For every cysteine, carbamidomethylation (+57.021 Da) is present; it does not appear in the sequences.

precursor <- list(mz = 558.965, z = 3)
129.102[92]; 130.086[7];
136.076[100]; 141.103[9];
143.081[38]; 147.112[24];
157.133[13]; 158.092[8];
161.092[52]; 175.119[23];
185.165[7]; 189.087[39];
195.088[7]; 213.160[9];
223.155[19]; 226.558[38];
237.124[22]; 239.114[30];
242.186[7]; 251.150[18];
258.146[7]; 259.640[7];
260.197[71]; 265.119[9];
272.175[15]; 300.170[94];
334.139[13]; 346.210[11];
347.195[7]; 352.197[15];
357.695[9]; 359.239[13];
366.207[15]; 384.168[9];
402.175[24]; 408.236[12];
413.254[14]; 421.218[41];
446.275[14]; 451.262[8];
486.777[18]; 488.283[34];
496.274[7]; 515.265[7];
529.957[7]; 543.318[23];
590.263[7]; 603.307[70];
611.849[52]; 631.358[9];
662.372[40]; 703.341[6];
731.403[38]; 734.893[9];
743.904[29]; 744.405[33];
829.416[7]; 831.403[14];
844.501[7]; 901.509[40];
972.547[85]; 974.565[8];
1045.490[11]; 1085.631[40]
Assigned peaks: y1 = 175.119 | y3 = 359.239 | y4 = 488.283 | y5 = 603.307 | y6 = 731.403 | y6^2 = 366.207 | y8 = 901.509 | y8^2 = 451.262 | y9 = 972.547 | y9^2 = 486.777 | y10 = 1085.631 | y10^2 = 543.318 | y11^2 = 611.849 | y12^2 = 662.372 | y13^2 = 743.904 | y13^3 = 496.274 | y14^3 = 529.957 | b2 = 189.087 | b6 = 703.341 | b8 = 831.403 | y1-NH3 = 158.092 | y6-NH3^2 = 357.695 | y13-H2O^2 = 734.893 | b3-H2O = 334.139 | a2 = 161.092 | internal HI-CO = 223.155 | internal TY-CO = 237.124 | internal TH = 239.114 | internal IK = 242.186 | internal HI = 251.150 | internal TY = 265.119 | internal THI = 352.197 | internal YTH-H2O = 384.168 | internal YTH = 402.175 | internal YTHI = 515.265 | imm(Y) = 136.076 | y13^2 M+1 = 744.405
Top hit: STYTHIAGIKDEIAR
Posterior probability: 99%
Formula: C73H119N21O24
Calculated monoisotopic mass: 1673.8737 Da
Share of listed intensity explained: 63%
Cleavages seen: 13 of 14
Organism: Fervidobacterium pennivorans
Precursor neutral mass: 1673.873 Da
Order taken from the database: I13-A14

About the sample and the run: The sample comes from Fervidobacterium pennivorans DSM 9078. Experimental condition: strain: DSM 9078; genome: CP003260. Cleavage enzyme: trypsin. Instrument for these spectra: Orbitrap Exploris 480.